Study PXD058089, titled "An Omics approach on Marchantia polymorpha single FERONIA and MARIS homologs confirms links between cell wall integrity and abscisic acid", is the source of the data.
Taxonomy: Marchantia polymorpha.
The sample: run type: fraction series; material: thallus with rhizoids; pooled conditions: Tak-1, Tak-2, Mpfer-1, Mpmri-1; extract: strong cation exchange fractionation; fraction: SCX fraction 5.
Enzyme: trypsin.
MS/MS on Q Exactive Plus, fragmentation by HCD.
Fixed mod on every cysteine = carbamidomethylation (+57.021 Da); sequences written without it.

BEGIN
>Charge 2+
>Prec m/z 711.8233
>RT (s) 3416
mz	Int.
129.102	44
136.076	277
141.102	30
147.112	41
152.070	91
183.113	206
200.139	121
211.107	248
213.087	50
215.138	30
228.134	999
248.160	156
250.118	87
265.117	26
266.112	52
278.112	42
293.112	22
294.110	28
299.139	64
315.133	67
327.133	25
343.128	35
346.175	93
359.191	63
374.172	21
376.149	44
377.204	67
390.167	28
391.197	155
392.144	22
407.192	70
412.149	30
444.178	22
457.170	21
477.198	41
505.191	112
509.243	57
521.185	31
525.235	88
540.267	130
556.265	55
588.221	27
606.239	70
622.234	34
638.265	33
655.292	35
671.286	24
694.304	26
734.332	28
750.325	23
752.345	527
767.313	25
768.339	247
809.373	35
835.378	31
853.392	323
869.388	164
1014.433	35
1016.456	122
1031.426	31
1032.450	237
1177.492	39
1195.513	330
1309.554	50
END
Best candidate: LNYYTP[Oxidation]DYETK, 30%
Fragment ions: y1 147.11 | y2 248.16 | y3 377.20 | y4 540.27 | y5 655.29 | y6 768.34 | y7 869.39 | y8 1032.45 | y9 1195.51 | y10 1309.55 | b2 228.13 | b3 391.20 | y1-H2O 129.10 | y3-H2O 359.19 | y5-NH3 638.27 | y6-H2O 750.33 | y8-H2O 1014.43 | y9-H2O 1177.49 | b2-NH3 211.11 | b3-NH3 374.17 | a2 200.14 | int(NY-CO) 250.12 | int(YT) 265.12 | int(NY) 278.11 | int(YE) 293.11 | int(YY-CO) 299.14 | int(YY) 327.13 | int(P[Oxidation]DY) 392.14 | int(P[Oxidation]DYE) 521.19 | int(P[Oxidation]DYET) 622.23 | Y immonium 136.08